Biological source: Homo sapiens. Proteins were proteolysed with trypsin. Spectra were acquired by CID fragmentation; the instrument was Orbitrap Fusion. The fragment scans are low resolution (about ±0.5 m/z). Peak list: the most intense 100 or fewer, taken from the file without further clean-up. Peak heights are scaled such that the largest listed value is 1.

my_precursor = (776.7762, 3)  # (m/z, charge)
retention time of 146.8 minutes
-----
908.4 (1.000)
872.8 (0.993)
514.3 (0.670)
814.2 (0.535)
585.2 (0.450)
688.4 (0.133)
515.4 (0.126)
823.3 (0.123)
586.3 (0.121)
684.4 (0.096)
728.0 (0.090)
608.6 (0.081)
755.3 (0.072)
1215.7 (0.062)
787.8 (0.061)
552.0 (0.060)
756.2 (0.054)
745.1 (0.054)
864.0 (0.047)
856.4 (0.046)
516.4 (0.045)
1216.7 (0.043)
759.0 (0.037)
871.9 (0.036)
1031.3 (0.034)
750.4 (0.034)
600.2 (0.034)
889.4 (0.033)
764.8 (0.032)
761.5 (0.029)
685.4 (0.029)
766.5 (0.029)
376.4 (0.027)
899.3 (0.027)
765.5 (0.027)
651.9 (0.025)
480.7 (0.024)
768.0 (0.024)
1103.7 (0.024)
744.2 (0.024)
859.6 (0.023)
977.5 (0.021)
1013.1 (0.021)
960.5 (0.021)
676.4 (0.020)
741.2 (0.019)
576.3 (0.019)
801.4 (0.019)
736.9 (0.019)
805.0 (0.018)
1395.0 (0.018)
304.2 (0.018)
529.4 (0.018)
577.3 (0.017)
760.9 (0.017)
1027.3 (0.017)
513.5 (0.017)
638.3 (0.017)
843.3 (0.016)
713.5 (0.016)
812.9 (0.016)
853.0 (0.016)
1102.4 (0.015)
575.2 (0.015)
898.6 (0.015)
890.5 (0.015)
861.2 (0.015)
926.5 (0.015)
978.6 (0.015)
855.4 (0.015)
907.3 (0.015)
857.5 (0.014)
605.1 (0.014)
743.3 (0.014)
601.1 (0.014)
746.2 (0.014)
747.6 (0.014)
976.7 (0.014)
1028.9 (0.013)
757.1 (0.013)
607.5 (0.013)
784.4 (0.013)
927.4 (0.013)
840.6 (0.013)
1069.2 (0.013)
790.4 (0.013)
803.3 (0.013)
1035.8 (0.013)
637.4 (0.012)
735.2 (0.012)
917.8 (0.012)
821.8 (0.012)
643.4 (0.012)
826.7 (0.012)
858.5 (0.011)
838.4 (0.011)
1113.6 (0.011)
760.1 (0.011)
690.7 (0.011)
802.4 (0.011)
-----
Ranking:
- (tmt)-DFLAGGVAAAISK(ac)TAVAPIER | 99%
Modified residues: a TMT 6/10/11-plex tag on the N-terminus and acetylation on K13 | Monoisotopic mass: 2327.3052 Da | Mass error: +0.7 ppm | Explained intensity: 65% | Bonds covered: 10 of 20 | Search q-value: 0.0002 | Source protein: ADP/ATP translocase 2 (SLC25A5, P05141) | Protein positions: 11-31 | Taxon: Homo sapiens | Measured neutral mass: 2327.307 Da
Explained peaks:
514.3 → y4
515.4 → y4+i
585.2 → y5
586.3 → y5+i
608.6 → b11^2
651.9 → b12^2
684.4 → y6
685.4 → y6+i
728.0 → b13-H2O^2
755.3 → y7
823.3 → b15^2
856.4 → y8
857.5 → y8+i
872.8 → b16^2
889.4 → b7
890.5 → b7+i
908.4 → b17^2
960.5 → b8
1013.1 → b19^2
1215.7 → b11
1216.7 → b11+i